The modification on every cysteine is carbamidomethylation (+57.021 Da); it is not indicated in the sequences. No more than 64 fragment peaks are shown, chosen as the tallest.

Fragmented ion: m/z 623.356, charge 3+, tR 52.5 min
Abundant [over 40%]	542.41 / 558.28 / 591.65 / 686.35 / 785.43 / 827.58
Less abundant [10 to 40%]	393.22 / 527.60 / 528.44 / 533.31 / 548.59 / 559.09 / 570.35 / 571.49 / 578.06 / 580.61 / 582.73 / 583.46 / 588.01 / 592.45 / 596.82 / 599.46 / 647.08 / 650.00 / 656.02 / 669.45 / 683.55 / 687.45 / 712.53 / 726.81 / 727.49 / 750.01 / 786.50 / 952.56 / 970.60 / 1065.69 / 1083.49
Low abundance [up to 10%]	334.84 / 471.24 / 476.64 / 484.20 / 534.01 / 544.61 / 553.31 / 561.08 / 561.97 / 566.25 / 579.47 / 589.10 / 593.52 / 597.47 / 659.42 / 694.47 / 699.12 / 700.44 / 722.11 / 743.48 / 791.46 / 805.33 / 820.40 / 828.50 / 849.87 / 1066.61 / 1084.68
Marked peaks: 558.28 (y6+) | 686.35 (y7+) | 785.43 (y8+) | 393.22 (y8++) | 820.40 (y17++) | 580.61 (y18+++) | 712.53 (b6+) | 970.60 (b10+) | 1083.49 (b11+) | 542.41 (b11++) | 591.65 (b12++) | 656.02 (b13++) | 694.47 (b6-H2O+) | 476.64 (b10-H2O++) | 533.31 (b11-H2O++) | 559.09 (y6+ 13C) | 687.45 (y7+ 13C) | 786.50 (y8+ 13C) | 1084.68 (b11+ 13C)
Best hit: EVKLLESGGGLVQPGGSLK (0.90)
Chemical formula: C82H142N22O27
Calculated mass: 1867.0415 Da
Matched intensity: 49%
Backbone bonds with an ion: 7 of 18
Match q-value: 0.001
Residues the ladder does not order: K3-E6, S7-G10, P14-K19

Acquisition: Species in the dataset: Mus musculus and Rattus norvegicus. Experimental condition: material: brain membrane fraction; genotype: HA-NLGN1 knock-in; treatment: affinity purification with anti-HA-NLGN1; method: Orbitrap Elite, CID top10. The protein sample was treated with trypsin for digestion. MS2 resolution: low (0.5 m/z tolerance).